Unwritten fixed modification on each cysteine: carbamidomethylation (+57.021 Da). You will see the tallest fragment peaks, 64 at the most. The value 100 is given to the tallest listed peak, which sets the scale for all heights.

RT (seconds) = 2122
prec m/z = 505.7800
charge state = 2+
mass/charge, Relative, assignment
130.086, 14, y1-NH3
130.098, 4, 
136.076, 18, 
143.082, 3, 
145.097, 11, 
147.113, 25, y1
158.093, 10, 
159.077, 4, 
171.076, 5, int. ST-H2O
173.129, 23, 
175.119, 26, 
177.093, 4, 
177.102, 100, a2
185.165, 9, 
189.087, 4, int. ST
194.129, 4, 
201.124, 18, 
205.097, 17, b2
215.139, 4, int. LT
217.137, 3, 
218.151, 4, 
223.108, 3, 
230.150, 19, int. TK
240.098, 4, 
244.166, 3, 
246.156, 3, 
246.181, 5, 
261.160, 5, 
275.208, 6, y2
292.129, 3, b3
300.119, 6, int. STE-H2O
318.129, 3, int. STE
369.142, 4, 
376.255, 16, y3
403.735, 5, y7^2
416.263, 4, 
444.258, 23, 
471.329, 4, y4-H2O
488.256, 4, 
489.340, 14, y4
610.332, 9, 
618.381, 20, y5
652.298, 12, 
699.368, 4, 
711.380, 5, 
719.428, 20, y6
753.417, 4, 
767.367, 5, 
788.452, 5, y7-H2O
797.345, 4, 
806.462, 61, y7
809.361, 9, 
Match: GFSTELTKK [0.99]
Modifications: none
Calculated mass: 1009.5444 Da
Error: +1.0 ppm
Intensity explained: 58%
Bond coverage: 7 of 8
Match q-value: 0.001
Measured neutral mass: 1009.545 Da
Order not fixed by the main ion series: G1-F2

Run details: The sample was prepared from Cajanus cajan. Conditions of this sample: material: leaf. Digested with trypsin. Note that the instrument was Q Exactive HF.